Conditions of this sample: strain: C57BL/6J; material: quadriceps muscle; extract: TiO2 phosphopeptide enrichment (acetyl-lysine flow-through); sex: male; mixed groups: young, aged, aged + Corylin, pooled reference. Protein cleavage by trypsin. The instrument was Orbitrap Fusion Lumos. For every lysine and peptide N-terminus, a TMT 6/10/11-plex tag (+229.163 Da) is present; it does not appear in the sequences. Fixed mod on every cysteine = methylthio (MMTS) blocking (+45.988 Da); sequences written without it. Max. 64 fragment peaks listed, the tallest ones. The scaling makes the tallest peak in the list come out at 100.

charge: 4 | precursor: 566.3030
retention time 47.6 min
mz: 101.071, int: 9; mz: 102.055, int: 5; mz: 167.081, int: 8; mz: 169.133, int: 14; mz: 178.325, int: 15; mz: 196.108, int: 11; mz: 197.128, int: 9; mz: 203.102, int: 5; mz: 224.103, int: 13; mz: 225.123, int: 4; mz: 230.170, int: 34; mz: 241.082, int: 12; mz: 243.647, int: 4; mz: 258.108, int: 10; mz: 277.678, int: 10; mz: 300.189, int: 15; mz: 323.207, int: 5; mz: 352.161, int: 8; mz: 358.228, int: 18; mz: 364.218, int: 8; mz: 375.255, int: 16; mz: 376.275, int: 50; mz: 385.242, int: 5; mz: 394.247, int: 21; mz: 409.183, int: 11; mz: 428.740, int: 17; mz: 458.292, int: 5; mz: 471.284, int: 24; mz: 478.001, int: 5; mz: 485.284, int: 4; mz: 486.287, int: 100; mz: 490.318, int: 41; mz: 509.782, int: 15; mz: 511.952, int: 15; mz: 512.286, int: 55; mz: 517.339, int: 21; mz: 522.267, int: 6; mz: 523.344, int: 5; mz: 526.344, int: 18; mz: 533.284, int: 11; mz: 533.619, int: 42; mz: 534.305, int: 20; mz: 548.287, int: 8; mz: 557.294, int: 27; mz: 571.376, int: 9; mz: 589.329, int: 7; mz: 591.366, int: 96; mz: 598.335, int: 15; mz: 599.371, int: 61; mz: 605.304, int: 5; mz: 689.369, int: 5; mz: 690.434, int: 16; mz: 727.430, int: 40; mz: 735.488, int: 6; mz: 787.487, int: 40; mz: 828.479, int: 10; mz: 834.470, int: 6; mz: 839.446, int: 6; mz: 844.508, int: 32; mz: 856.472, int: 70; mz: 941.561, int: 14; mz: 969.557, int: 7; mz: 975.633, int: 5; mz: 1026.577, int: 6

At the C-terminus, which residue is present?
The residue is lysine (K).

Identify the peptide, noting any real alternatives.
QQLQELGAGS[Phospho]PGPVTNK
Probability correct: 0.99

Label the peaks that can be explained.
- 101.071: Q immonium
- 102.055: E immonium
- 169.133: PV-CO internal
- 197.128: PV internal
- 230.170: cleaved tag
- 258.108: QE internal
- 358.228: b1
- 376.275: y1
- 385.242: y5-H2O++
- 394.247: y5++
- 458.292: a2
- 471.284: y7++
- 486.287: b2
- 490.318: y2
- 534.305: y9-H3PO4++
- 571.376: a3
- 591.366: y3
- 598.335: y11-H3PO4++
- 599.371: b3
- 690.434: y4
- 727.430: b4
- 787.487: y5
- 828.479: a5
- 839.446: b5-NH3
- 844.508: y6
- 856.472: b5
- 941.561: y7
- 969.557: b6
- 1026.577: b7